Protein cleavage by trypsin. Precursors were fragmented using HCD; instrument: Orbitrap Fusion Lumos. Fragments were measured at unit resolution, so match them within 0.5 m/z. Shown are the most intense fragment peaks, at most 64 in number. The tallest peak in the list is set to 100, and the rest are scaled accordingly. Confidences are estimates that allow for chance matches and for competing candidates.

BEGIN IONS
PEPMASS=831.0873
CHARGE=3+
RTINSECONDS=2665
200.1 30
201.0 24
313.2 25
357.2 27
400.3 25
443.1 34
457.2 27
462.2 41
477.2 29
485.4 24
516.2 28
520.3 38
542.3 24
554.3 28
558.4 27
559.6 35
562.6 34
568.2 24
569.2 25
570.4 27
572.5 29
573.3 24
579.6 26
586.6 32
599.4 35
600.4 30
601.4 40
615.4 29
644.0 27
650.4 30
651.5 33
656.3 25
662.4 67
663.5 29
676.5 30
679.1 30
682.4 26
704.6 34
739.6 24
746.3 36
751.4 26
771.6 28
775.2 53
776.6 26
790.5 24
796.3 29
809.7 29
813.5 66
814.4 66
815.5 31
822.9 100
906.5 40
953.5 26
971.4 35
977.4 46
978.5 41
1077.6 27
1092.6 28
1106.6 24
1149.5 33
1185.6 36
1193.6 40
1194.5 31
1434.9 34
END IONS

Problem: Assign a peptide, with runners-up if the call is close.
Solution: LAQAGINMTAVDLSEAMLTVADEK
Conf.: secure, 99%

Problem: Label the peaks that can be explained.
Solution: b(3) = 313.2, b(8)(2+) = 400.3, y(4) = 462.2, b(6) = 554.3, y(6) = 662.4, y(6) M+1 = 663.5, y(7) = 775.2, y(15)(2+) = 796.3, y(8) = 906.5, b(10)-H2O = 953.5, b(10) = 971.4, y(9) = 977.4, y(10) = 1106.6, b(12) = 1185.6, y(11) = 1193.6, y(11) M+1 = 1194.5

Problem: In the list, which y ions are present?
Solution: y4, y6, y7, y8, y9, y10, y11 and y15.

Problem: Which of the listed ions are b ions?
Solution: b3, b6, b8, b10 and b12.

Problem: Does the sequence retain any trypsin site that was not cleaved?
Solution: No site was missed.

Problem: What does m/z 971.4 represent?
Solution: For m/z 971.4, the assignment is b(10): the first 10 residues (LAQAGINMTA), charge 1+.